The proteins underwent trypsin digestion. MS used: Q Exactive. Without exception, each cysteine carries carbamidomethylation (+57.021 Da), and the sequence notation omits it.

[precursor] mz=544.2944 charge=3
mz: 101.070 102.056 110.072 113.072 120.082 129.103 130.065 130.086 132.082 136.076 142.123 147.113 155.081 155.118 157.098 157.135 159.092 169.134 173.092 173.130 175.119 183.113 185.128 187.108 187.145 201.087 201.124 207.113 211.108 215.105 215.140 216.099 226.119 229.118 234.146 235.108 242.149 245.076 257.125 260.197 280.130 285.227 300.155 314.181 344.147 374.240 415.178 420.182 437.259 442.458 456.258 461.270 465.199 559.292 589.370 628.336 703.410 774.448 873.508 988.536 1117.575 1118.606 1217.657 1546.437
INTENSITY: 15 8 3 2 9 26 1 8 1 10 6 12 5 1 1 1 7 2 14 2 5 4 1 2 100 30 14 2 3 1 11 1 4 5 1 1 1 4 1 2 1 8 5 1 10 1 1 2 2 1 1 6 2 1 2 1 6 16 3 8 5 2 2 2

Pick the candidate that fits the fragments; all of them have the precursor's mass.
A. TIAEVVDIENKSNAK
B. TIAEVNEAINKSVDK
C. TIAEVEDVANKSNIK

C. Match counts for b and y ions: 4 for A, 5 for B and 13 for C.

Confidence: confident
Interpreted peaks:
  147.113 y1
  260.197 y2
  374.240 y3
  461.270 y4
  589.370 y5
  703.410 y6
  774.448 y7
  873.508 y8
  437.259 y8²⁺
  988.536 y9
  1117.575 y10
  559.292 y10²⁺
  215.140 b2
  129.103 y1-H2O
  130.086 y1-NH3
  187.145 a2
  157.135 internal IA-CO
  173.092 internal AE-CO
  185.128 internal IA
  201.087 internal AE
  201.124 internal EV-CO
  211.108 internal EV-H2O
  229.118 internal EV
  245.076 internal ED
  300.155 internal AEV
  314.181 internal ANK
  344.147 internal VED
  102.056 imm E